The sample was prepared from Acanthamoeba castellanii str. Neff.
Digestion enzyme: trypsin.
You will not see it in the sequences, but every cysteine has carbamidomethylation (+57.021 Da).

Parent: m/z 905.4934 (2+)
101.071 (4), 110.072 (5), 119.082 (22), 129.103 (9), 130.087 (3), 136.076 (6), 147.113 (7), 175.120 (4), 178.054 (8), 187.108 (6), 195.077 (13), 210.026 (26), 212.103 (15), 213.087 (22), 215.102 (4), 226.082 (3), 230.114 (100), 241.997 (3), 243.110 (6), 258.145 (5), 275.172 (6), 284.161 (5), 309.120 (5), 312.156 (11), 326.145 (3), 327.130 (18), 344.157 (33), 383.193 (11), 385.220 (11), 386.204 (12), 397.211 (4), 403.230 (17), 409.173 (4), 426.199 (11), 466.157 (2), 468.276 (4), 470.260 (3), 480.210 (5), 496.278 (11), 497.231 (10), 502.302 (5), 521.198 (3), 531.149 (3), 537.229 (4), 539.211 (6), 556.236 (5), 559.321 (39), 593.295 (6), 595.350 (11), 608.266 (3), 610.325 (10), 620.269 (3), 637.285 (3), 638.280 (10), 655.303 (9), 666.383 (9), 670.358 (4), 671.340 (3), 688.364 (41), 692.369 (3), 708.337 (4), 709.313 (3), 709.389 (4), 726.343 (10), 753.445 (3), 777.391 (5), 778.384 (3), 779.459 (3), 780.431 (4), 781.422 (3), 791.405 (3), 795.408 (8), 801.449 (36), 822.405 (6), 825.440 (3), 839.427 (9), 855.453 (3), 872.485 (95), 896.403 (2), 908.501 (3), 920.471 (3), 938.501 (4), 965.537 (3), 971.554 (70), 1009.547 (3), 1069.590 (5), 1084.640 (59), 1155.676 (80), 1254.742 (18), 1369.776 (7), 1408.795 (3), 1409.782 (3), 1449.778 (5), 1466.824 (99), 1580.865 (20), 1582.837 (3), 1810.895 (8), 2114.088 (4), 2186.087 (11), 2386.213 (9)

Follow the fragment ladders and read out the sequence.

Precursor record: m/z 905.4934 | charge 2+ | neutral mass 1808.972 Da.

y ions in order from the C-terminus, measured from water plus a proton (19.018):
y1 147.113: +128.095 = K
y2 275.172: +128.059 = Q
y3 403.230: +128.058 = Q
y4 502.302: +99.072 = V
y5 559.321: +57.019 = G
y6 688.364: +129.043 = E
y7 801.449: +113.085 = L/I
y8 872.485: +71.036 = A
y9 971.554: +99.069 = V
y10 1084.640: +113.086 = L/I
y11 1155.676: +71.036 = A
y12 1254.742: +99.066 = V
y13 1369.776: +115.034 = D
y14 1466.824: +97.048 = P
y15 1580.865: +114.041 = N
Going from the last y ion to the whole peptide (MH+): 229.11 = a mass that would fit Q + T

With a proton (1.007) as the starting point, the b ladder from the N-terminus reads:
b2 230.114: +229.107 = a mass that would fit Q + T
b3 344.157: +114.043 = N
b5 556.236: +212.079 = a mass that would fit D + P
b6 655.303: +99.067 = V
b7 726.343: +71.040 = A
b8 839.427: +113.084 = L/I
b9 938.501: +99.074 = V

What the steps support is [gap 229.107]NPDVALVALEGVQQK; they leave the rest open. L stands for leucine or isoleucine, which have the same mass.

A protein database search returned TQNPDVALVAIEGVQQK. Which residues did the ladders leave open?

TQ weighs 229.106, for the gap of 229.107.
Whole peptide: calculated 1808.963 Da, measured 1808.972.

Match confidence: 99%
Assignments:
- imm. Q, 101.07
- y1-H2O, 129.10
- y1-NH3, 130.09
- y1, 147.11
- int. DV-CO, 187.11
- b2-H2O, 212.10
- b2-NH3, 213.09
- int. DV, 215.10
- b2, 230.11
- int. QN, 243.11
- y2-NH3, 258.15
- y2, 275.17
- int. PDV, 312.16
- b3-H2O, 326.15
- b3-NH3, 327.13
- b3, 344.16
- int. PDVA, 383.19
- y3-H2O, 385.22
- y3-NH3, 386.20
- y3, 403.23
- int. NPDV, 426.20
- int. PDVAL, 496.28
- y4, 502.30
- b5-NH3, 539.21
- b5, 556.24
- y5, 559.32
- int. PDVALV, 595.35
- b6-NH3, 638.28
- b6, 655.30
- y6-H2O, 670.36
- y6-NH3, 671.34
- y6, 688.36
- b7-H2O, 708.34
- b7-NH3, 709.31
- b7, 726.34
- y7, 801.45
- b8-NH3, 822.41
- b8, 839.43
- y8-NH3, 855.45
- y8, 872.49
- b9, 938.50
- y9, 971.55
- y10, 1084.64
- y11, 1155.68
- y12, 1254.74
- y13, 1369.78
- y14, 1466.82
- y15, 1580.87